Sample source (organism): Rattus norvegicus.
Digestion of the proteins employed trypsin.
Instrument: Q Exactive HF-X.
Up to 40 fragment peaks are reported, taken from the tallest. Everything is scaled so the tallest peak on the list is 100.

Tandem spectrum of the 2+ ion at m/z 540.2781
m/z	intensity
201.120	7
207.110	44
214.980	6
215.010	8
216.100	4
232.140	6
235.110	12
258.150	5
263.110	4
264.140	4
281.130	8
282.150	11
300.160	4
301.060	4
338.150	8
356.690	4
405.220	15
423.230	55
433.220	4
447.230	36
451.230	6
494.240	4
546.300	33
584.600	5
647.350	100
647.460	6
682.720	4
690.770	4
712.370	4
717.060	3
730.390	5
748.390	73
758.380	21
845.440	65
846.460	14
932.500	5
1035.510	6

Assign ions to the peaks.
[(207.110, "a2"), (216.100, "int(NT)"), (232.140, "y2"), (235.110, "b2"), (423.230, "y8^2"), (447.230, "y4"), (546.300, "y5"), (647.350, "y6"), (730.390, "y7-H2O"), (748.390, "y7"), (845.440, "y8")]

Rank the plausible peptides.
FSPTTVNTGR
Estimated confidence: secure, 99%

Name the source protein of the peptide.
Protein transport protein Sec61 subunit alpha isoform 1 (Sec61a1, P61621), residues 196 to 205; number of other genes with the same peptide: 1.

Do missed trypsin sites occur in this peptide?
Count: 0.

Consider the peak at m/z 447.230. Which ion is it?
The peak at m/z 447.230 is assigned to y4, which represents the last 4 residues (NTGR), charge 1+.